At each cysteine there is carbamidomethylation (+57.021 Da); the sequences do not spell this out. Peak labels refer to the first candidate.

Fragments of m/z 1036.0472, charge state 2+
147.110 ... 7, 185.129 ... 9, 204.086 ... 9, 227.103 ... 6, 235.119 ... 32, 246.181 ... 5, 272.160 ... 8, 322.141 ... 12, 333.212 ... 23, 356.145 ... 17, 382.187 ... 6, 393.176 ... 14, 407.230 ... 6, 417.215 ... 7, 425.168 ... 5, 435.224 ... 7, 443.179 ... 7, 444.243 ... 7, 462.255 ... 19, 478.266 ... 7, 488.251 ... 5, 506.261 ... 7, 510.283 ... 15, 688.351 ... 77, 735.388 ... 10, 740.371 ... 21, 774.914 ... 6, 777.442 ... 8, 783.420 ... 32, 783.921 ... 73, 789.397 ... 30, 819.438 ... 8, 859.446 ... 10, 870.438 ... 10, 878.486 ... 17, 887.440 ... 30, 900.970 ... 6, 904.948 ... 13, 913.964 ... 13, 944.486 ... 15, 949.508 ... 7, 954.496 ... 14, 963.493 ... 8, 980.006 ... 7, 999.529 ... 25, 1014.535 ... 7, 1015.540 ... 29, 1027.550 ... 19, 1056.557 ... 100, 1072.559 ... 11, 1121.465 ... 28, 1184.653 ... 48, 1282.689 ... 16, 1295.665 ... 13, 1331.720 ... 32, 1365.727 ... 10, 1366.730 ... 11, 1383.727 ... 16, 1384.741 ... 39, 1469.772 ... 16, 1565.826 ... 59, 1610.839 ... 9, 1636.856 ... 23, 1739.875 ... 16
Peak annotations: 246.181 [y2 +VK]; 333.212 [y3 +S]; 462.255 [y4 +E]; 688.351 [y6 +PE]; 789.397 [y7 +T]; 999.529 [y9 +PI]; 1056.557 [y10 +G]; 1184.653 [y11 +K]; 1331.720 [y12 +F]; 1565.826 [y14 +PH]; 783.420 [y14++]; 1636.856 [y15 +A]; 185.129 [b2 +LA]; 272.160 [b3 +S]; 435.224 [b4 +Y]; 506.261 [b5 +A]; 740.371 [b7 +PH]; 887.440 [b8 +F]; 1015.540 [b9 +K]; 1072.559 [b10 +G]; 1282.689 [b12 +PI]; 1383.727 [b13 +T]; 444.243 [y4-H2O]; 774.914 [y14-NH3++]; 417.215 [b4-H2O]; 488.251 [b5-H2O]; 1365.727 [b13-H2O]; 904.948 [b17-NH3++]; 407.230 [a4]; 478.266 [a5]; 859.446 [a8]; 227.103 [int PE]; 235.119 [int PH]; 322.141 [int ASY]; 356.145 [int PEE]; 382.187 [int PHF]; 393.176 [int ASYA]; 443.179 [int PEES]; 510.283 [int PHFK]; 1366.730 [b13-H2O 13C]
Interpretation: LASYAPHFKGPITPEESVK
Estimated probability: 0.99
Runners-up: none found
PTMs: none; Molecular formula: C96H147N23O28; Calculated mass: 2070.0786 Da; Precursor mass error: +0.6 ppm; Matched intensity: 69%; Cleavages seen: 13 of 18; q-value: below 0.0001; Protein: Short chain dehydrogenase (SMACR_01191, A0A8S8ZXZ9); Organism: Sordaria macrospora

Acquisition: Organism of origin: Sordaria macrospora. The peptides result from digestion with trypsin.